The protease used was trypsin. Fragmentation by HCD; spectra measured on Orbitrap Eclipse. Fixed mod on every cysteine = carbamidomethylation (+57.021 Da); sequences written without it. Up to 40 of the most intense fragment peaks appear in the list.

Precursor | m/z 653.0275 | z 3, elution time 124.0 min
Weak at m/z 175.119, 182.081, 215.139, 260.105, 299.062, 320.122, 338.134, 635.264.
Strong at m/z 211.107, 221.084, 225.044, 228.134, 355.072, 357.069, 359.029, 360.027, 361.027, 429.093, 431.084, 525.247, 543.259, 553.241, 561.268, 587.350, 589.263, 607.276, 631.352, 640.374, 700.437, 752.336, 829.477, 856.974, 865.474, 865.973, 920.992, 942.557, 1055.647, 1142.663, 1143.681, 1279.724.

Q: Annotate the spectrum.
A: 175.119 [y1], 587.350 [y5], 700.437 [y6], 829.477 [y7], 942.557 [y8], 1055.647 [y9], 1142.663 [y10], 1279.724 [y11], 640.374 [y11++], 865.474 [y15++], 228.134 [b2], 856.974 [y15-NH3++], 920.992 [y16-NH3++], 211.107 [b2-NH3], 320.122 [int SSY-H2O], 338.134 [int SSY], 865.973 [y15++ iso1]

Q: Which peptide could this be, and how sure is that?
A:
1) VQSSYLHSLLEIGELLR [99%]

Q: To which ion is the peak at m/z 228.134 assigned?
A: The ion observed at m/z 228.134 is b2. It represents the first 2 residues (VQ), charge 1+.